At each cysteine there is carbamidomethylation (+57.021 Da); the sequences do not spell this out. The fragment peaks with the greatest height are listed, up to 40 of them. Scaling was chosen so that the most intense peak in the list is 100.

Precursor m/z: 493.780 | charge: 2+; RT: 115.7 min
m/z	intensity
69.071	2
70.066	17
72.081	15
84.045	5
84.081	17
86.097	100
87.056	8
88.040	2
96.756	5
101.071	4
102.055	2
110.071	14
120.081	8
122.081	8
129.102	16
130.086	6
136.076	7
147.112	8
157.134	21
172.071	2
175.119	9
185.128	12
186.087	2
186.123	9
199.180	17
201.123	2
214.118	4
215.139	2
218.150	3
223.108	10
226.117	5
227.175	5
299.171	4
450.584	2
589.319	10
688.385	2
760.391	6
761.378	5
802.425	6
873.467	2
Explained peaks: immonium L/I at 86.10 | a2 at 157.13 | immonium K-NH3 at 84.08 | y1-H2O at 129.10 | immonium V at 72.08 | b2 at 185.13 | y5 at 589.32 | NV-CO internal at 186.12 | immonium N at 87.06 | y1 at 147.11 | y7 at 802.43 | y1-NH3 at 130.09 | immonium E-H2O at 84.05 | b3 at 299.17 | NV internal at 214.12 | y2 at 218.15 | y6 at 688.39 | y2-NH3 at 201.12 | immonium E at 102.06 | AN internal at 186.09 | y8 at 873.47
Sequence: LANVLEEAK (0.99)
PTMs: none
Monoisotopic mass: 985.5444 Da
Cleavages seen: 6 of 8
Neutral mass: 985.545 Da
Residues the ladder does not order: L5-E7

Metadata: The analysed material came from Trichoplax sp. H2. The sample: material: whole animals. The peptides result from digestion with trypsin. Instrument used: Q Exactive. Fragmentation used: HCD.